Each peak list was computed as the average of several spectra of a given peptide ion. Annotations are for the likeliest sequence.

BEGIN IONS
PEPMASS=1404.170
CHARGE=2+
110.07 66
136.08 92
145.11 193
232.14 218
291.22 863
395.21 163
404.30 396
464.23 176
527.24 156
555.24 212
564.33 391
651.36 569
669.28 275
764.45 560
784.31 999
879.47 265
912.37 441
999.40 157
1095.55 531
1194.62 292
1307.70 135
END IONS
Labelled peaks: 291.22 -> y1+, 404.30 -> y2+, 564.33 -> y3+, 651.36 -> y4+, 764.45 -> y5+, 879.47 -> y6+, 1095.55 -> y8+, 1194.62 -> y9+, 1307.70 -> y10+, 232.14 -> b1+, 395.21 -> b2+, 555.24 -> b3+, 669.28 -> b4+, 784.31 -> b5+, 912.37 -> b6+, 999.40 -> b7+, 527.24 -> a3+, 136.08 -> imm. Y, 145.11 -> whole tag
Leading candidate: (itraq4)-SYC(cam)NDQSTGTLEIVSEDLSC(cam)LK(itraq4)
Estimated probability: 0.99
Calculated mass: 2806.3245 Da | Explained intensity: 97% | Backbone bonds with an ion: 16 of 21

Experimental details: The sample was prepared from Plasmodium falciparum. Which fragmentation method? HCD.